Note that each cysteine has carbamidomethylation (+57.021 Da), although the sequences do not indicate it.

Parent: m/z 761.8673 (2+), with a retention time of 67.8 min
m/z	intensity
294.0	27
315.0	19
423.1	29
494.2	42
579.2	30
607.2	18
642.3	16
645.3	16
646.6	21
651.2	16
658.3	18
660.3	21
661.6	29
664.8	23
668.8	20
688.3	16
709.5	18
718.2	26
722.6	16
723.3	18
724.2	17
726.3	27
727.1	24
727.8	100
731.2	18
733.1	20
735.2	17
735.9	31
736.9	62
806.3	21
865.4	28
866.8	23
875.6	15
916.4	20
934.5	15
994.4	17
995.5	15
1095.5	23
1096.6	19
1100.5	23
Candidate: ADQLTEEQ[Deamidated]IAEFK [strong]
Mods: deamidation on Q8 | Bond coverage: 10 of 12 | From protein: Calmodulin-1 (CALM1, P0DP23) | Taxon: Homo sapiens | Precursor neutral mass: 1521.720 Da
Peak identities:
294.0  y2 +FK
423.1  y3 +E
494.2  y4 +A
607.2  y5 +I
865.4  y7 +EQ[Deamidated]
994.4  y8 +E
1095.5  y9 +T
668.8  y11^2+ +QL
726.3  y12^2+ +D
315.0  b3 +ADQ
658.3  b6 +LTE
916.4  b8 +EQ[Deamidated]
1100.5  b10 +IA
1096.6  y9 isotope

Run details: The sample was obtained from Homo sapiens. Sample conditions: strain: 38HK (HPV38 E6/E7-transformed keratinocytes); material: nuclear protein extract; extract: tandem affinity purification (IgG then calmodulin). Protease for the digest: trypsin. MS instrument: LTQ Orbitrap Elite | fragmentation: CID. Fragment masses are of low resolution, good to about 0.5 m/z.